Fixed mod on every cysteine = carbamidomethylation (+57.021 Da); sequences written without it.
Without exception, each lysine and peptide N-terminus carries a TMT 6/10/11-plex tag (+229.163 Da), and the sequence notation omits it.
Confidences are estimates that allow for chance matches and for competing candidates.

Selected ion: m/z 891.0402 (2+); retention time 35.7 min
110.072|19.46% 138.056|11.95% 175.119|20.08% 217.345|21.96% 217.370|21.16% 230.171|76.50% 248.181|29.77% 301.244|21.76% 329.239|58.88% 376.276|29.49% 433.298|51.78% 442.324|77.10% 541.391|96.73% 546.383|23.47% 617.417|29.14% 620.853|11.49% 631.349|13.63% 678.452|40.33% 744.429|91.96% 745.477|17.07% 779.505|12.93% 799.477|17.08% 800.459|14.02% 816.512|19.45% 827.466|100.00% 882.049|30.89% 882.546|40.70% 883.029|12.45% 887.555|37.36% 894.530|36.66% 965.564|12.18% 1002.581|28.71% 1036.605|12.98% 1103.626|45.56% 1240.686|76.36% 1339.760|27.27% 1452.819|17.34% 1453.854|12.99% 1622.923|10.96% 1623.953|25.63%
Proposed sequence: VLVHTDAAQALGK
Reliability: 0.99
Formula: C74[13C]8H139N19[15N]2O22
Mass error: +2.6 ppm
Matched intensity: 64%
Bond coverage: 12 of 12
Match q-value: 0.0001
From protein: Selenocysteine lyase (Scly, Q68FT9)
Position in protein: 216-228
Residues whose order the peaks leave open: none
Fragment assignments:
376.28,y1
433.30,y2
546.38,y3
617.42,y4
745.48,y5
816.51,y6
887.56,y7
1002.58,y8
1103.63,y9
1240.69,y10
620.85,y10^2
1339.76,y11
329.24,b1
442.32,b2
541.39,b3
678.45,b4
779.51,b5
894.53,b6
965.56,b7
1036.61,b8
301.24,a1
110.07,immonium H
230.17,whole tag

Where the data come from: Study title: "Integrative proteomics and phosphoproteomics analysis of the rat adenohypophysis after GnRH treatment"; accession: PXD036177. Derived from Rattus norvegicus. Sample conditions: material: adenohypophysis; multiplexed conditions: negative control and GnRH (gonadorelin) treated. Proteins were proteolysed with trypsin. Fragmentation by HCD; spectra measured on Q Exactive HF.